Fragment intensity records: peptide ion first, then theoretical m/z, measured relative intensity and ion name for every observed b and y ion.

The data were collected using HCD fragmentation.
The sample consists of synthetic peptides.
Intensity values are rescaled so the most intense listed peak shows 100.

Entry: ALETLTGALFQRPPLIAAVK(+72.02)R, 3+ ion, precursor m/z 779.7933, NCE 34
mass:175.119 intensity:16 assignment:y1
mass:185.128 intensity:30 assignment:b2
mass:314.171 intensity:7 assignment:b3
mass:375.235 intensity:3 assignment:y2
mass:415.219 intensity:9 assignment:b4
mass:474.303 intensity:1 assignment:y3
mass:518.829 intensity:4 assignment:y9^2
mass:528.303 intensity:2 assignment:b5
mass:545.341 intensity:1 assignment:y4
mass:596.880 intensity:6 assignment:y10^2
mass:616.378 intensity:5 assignment:y5
mass:629.350 intensity:2 assignment:b6
mass:660.909 intensity:7 assignment:y11^2
mass:729.462 intensity:3 assignment:y6
mass:734.443 intensity:23 assignment:y12^2
mass:748.417 intensity:1 assignment:b14^2
mass:757.409 intensity:2 assignment:b8
mass:790.985 intensity:20 assignment:y13^2
mass:826.504 intensity:19 assignment:y14^2
mass:855.015 intensity:69 assignment:y15^2
mass:897.020 intensity:4 assignment:b17^2
mass:905.539 intensity:100 assignment:y16^2
mass:939.599 intensity:3 assignment:y8
mass:962.081 intensity:32 assignment:y17^2
mass:1012.604 intensity:35 assignment:y18^2
mass:1036.651 intensity:32 assignment:y9
mass:1077.126 intensity:27 assignment:y19^2
mass:1301.721 intensity:1 assignment:b12

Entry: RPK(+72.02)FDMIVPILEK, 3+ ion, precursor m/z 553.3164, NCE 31
mass:147.113 intensity:12 assignment:y1
mass:195.123 intensity:19 assignment:y3^2
mass:227.642 intensity:3 assignment:b3^2
mass:251.665 intensity:1 assignment:y4^2
mass:254.161 intensity:7 assignment:b2
mass:276.155 intensity:9 assignment:y2
mass:300.192 intensity:24 assignment:y5^2
mass:349.726 intensity:1 assignment:y6^2
mass:358.690 intensity:5 assignment:b5^2
mass:389.239 intensity:26 assignment:y3
mass:454.277 intensity:11 assignment:b3
mass:480.752 intensity:1 assignment:b7^2
mass:502.324 intensity:8 assignment:y4
mass:530.286 intensity:2 assignment:b8^2
mass:578.813 intensity:1 assignment:b9^2
mass:599.376 intensity:100 assignment:y5
mass:601.346 intensity:4 assignment:b4
mass:602.836 intensity:1 assignment:y10^2
mass:698.445 intensity:37 assignment:y6
mass:716.373 intensity:59 assignment:b5
mass:751.420 intensity:1 assignment:y12^2
mass:811.529 intensity:10 assignment:y7
mass:847.413 intensity:68 assignment:b6
mass:942.569 intensity:1 assignment:y8
mass:960.497 intensity:36 assignment:b7
mass:1057.596 intensity:1 assignment:y9
mass:1059.566 intensity:3 assignment:b8

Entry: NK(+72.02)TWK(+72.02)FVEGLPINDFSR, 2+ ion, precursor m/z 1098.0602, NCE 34
mass:175.119 intensity:10 assignment:y1
mass:262.151 intensity:7 assignment:y2
mass:315.166 intensity:76 assignment:b2
mass:409.219 intensity:33 assignment:y3
mass:416.214 intensity:25 assignment:b3
mass:524.246 intensity:6 assignment:y4
mass:574.291 intensity:2 assignment:y10^2
mass:602.293 intensity:3 assignment:b4
mass:638.289 intensity:10 assignment:y5
mass:751.373 intensity:3 assignment:y6
mass:802.409 intensity:6 assignment:b5
mass:848.426 intensity:100 assignment:y7
mass:949.478 intensity:4 assignment:b6
mass:961.510 intensity:10 assignment:y8
mass:1018.532 intensity:62 assignment:y9
mass:1048.546 intensity:2 assignment:b7
mass:1147.574 intensity:48 assignment:y10
mass:1246.643 intensity:43 assignment:y11
mass:1393.711 intensity:63 assignment:y12
mass:1593.827 intensity:25 assignment:y13
mass:1779.906 intensity:12 assignment:y14
mass:1880.954 intensity:8 assignment:y15

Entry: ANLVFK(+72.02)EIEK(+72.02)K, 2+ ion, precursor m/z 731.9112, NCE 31
mass:147.113 intensity:21 assignment:y1
mass:186.087 intensity:100 assignment:b2
mass:299.171 intensity:80 assignment:b3
mass:347.229 intensity:27 assignment:y2
mass:398.240 intensity:10 assignment:b4
mass:437.737 intensity:1 assignment:b7^2
mass:459.761 intensity:3 assignment:y6^2
mass:476.271 intensity:17 assignment:y3
mass:533.295 intensity:5 assignment:y7^2
mass:545.308 intensity:4 assignment:b5
mass:582.829 intensity:1 assignment:y8^2
mass:589.356 intensity:15 assignment:y4
mass:639.371 intensity:1 assignment:y9^2
mass:696.393 intensity:1 assignment:y10^2
mass:718.398 intensity:19 assignment:y5
mass:745.424 intensity:2 assignment:b6
mass:874.467 intensity:1 assignment:b7
mass:918.514 intensity:19 assignment:y6
mass:987.551 intensity:1 assignment:b8
mass:1065.583 intensity:55 assignment:y7
mass:1116.594 intensity:1 assignment:b9
mass:1164.651 intensity:20 assignment:y8
mass:1277.735 intensity:4 assignment:y9
mass:1316.710 intensity:1 assignment:b10

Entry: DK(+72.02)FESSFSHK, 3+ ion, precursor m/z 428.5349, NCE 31
mass:147.113 intensity:100 assignment:y1
mass:186.106 intensity:7 assignment:y3^2
mass:259.640 intensity:13 assignment:y4^2
mass:284.172 intensity:33 assignment:y2
mass:303.156 intensity:28 assignment:y5^2
mass:316.150 intensity:97 assignment:b2
mass:346.672 intensity:11 assignment:y6^2
mass:371.204 intensity:36 assignment:y3
mass:463.219 intensity:52 assignment:b3
mass:484.727 intensity:20 assignment:y8^2
mass:518.272 intensity:34 assignment:y4
mass:569.246 intensity:6 assignment:b9^2
mass:584.785 intensity:4 assignment:y9^2
mass:592.261 intensity:20 assignment:b4
mass:605.304 intensity:40 assignment:y5
mass:679.293 intensity:3 assignment:b5
mass:692.336 intensity:90 assignment:y6
mass:821.379 intensity:4 assignment:y7

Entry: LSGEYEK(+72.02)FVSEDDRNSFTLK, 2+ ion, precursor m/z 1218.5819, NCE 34
mass:147.113 intensity:85 assignment:y1
mass:201.123 intensity:34 assignment:b2
mass:258.145 intensity:37 assignment:b3
mass:260.197 intensity:49 assignment:y2
mass:361.245 intensity:48 assignment:y3
mass:387.187 intensity:49 assignment:b4
mass:865.489 intensity:83 assignment:y7
mass:980.516 intensity:92 assignment:y8
mass:1311.618 intensity:100 assignment:y11
mass:1410.686 intensity:71 assignment:y12
mass:1557.754 intensity:76 assignment:y13

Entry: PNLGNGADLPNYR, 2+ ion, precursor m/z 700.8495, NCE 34
mass:175.119 intensity:24 assignment:y1
mass:212.103 intensity:100 assignment:b2
mass:325.187 intensity:17 assignment:b3
mass:338.182 intensity:6 assignment:y2
mass:382.208 intensity:6 assignment:b4
mass:452.225 intensity:4 assignment:y3
mass:496.251 intensity:3 assignment:b5
mass:549.278 intensity:55 assignment:y4
mass:662.362 intensity:82 assignment:y5
mass:739.337 intensity:5 assignment:b8
mass:777.389 intensity:26 assignment:y6
mass:848.426 intensity:13 assignment:y7
mass:852.421 intensity:2 assignment:b9
mass:905.448 intensity:40 assignment:y8
mass:1019.490 intensity:29 assignment:y9
mass:1076.512 intensity:80 assignment:y10
mass:1189.596 intensity:43 assignment:y11
mass:1303.639 intensity:19 assignment:y12

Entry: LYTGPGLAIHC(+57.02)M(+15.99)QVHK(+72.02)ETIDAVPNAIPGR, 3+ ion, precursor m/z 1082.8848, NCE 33
mass:175.119 intensity:15 assignment:y1
mass:277.155 intensity:21 assignment:b2
mass:329.193 intensity:54 assignment:y3
mass:724.410 intensity:100 assignment:y7
mass:823.478 intensity:19 assignment:y8
mass:894.516 intensity:38 assignment:y9
mass:1009.543 intensity:42 assignment:y10
mass:1223.674 intensity:33 assignment:y12
mass:1330.628 intensity:15 assignment:b12
mass:1352.717 intensity:37 assignment:y13
mass:1552.833 intensity:29 assignment:y14

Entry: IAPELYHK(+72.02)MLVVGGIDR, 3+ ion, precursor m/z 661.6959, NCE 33
mass:175.119 intensity:38 assignment:y1
mass:185.128 intensity:23 assignment:b2
mass:290.146 intensity:4 assignment:y2
mass:403.230 intensity:3 assignment:y3
mass:460.251 intensity:16 assignment:y4
mass:517.273 intensity:100 assignment:y5
mass:616.341 intensity:91 assignment:y6
mass:648.858 intensity:15 assignment:y11^2
mass:715.410 intensity:56 assignment:y7
mass:730.390 intensity:4 assignment:y12^2
mass:786.932 intensity:8 assignment:y13^2
mass:828.494 intensity:31 assignment:y8
mass:851.453 intensity:8 assignment:y14^2
mass:899.980 intensity:41 assignment:y15^2
mass:935.498 intensity:5 assignment:y16^2
mass:959.534 intensity:27 assignment:y9
mass:1024.546 intensity:3 assignment:b8
mass:1155.587 intensity:13 assignment:b9
mass:1159.650 intensity:24 assignment:y10
mass:1268.671 intensity:6 assignment:b10
mass:1296.709 intensity:17 assignment:y11
mass:1459.773 intensity:5 assignment:y12
mass:1572.857 intensity:5 assignment:y13

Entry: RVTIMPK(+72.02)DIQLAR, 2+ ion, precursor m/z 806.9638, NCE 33
mass:175.119 intensity:49 assignment:y1
mass:357.224 intensity:3 assignment:b3
mass:359.240 intensity:3 assignment:y3
mass:470.309 intensity:7 assignment:b4
mass:487.299 intensity:3 assignment:y4
mass:506.793 intensity:4 assignment:y8^2
mass:507.276 intensity:8 assignment:b8^2
mass:600.383 intensity:90 assignment:y5
mass:601.349 intensity:22 assignment:b5
mass:715.410 intensity:5 assignment:y6
mass:898.518 intensity:4 assignment:b7
mass:915.526 intensity:4 assignment:y7
mass:1012.579 intensity:35 assignment:y8
mass:1013.545 intensity:100 assignment:b8
mass:1126.629 intensity:12 assignment:b9
mass:1143.619 intensity:19 assignment:y9
mass:1254.688 intensity:13 assignment:b10
mass:1256.703 intensity:5 assignment:y10
mass:1357.751 intensity:21 assignment:y11
mass:1367.771 intensity:7 assignment:b11
mass:1438.809 intensity:16 assignment:b12
mass:1456.819 intensity:20 assignment:y12

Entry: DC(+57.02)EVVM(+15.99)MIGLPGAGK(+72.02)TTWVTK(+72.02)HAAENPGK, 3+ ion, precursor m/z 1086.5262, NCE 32
mass:147.113 intensity:2 assignment:y1
mass:204.134 intensity:2 assignment:y2
mass:301.187 intensity:28 assignment:y3
mass:415.230 intensity:13 assignment:y4
mass:544.273 intensity:6 assignment:y5
mass:562.788 intensity:1 assignment:y10^2
mass:615.310 intensity:1 assignment:y6
mass:686.347 intensity:9 assignment:y7
mass:755.886 intensity:3 assignment:y13^2
mass:823.406 intensity:6 assignment:y8
mass:934.979 intensity:4 assignment:y16^2
mass:970.497 intensity:2 assignment:y17^2
mass:999.008 intensity:8 assignment:y18^2
mass:1017.970 intensity:2 assignment:b18^2
mass:1047.534 intensity:100 assignment:y19^2
mass:1051.426 intensity:7 assignment:b9
mass:1067.505 intensity:3 assignment:b19^2
mass:1104.076 intensity:8 assignment:y20^2
mass:1118.028 intensity:1 assignment:b20^2
mass:1124.569 intensity:18 assignment:y10
mass:1132.587 intensity:34 assignment:y21^2
mass:1189.129 intensity:21 assignment:y22^2
mass:1223.638 intensity:3 assignment:y11
mass:1254.649 intensity:6 assignment:y23^2
mass:1328.167 intensity:9 assignment:y24^2
mass:1357.653 intensity:11 assignment:b24^2
mass:1409.717 intensity:9 assignment:y12
mass:1422.174 intensity:3 assignment:b25^2
mass:1510.765 intensity:7 assignment:y13
mass:1997.009 intensity:1 assignment:y18

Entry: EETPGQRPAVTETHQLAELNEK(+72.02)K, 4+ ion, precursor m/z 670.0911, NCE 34
mass:147.113 intensity:26 assignment:y1
mass:259.092 intensity:38 assignment:b2
mass:347.229 intensity:57 assignment:y2
mass:360.140 intensity:5 assignment:b3
mass:476.271 intensity:12 assignment:y3
mass:572.814 intensity:4 assignment:y9^2
mass:590.314 intensity:28 assignment:y4
mass:627.330 intensity:4 assignment:y16^3
mass:641.344 intensity:19 assignment:y10^2
mass:691.867 intensity:14 assignment:y11^2
mass:703.398 intensity:26 assignment:y5
mass:722.050 intensity:6 assignment:y18^3
mass:741.057 intensity:33 assignment:y19^3
mass:756.389 intensity:3 assignment:y12^2
mass:773.408 intensity:100 assignment:y20^3
mass:806.912 intensity:13 assignment:y13^2
mass:807.091 intensity:16 assignment:y21^3
mass:832.441 intensity:32 assignment:y6
mass:856.447 intensity:8 assignment:y14^2
mass:903.478 intensity:77 assignment:y7
mass:940.492 intensity:18 assignment:y16^2
mass:1016.562 intensity:63 assignment:y8
mass:1144.621 intensity:31 assignment:y9
mass:1166.580 intensity:3 assignment:b11
mass:1281.680 intensity:7 assignment:y10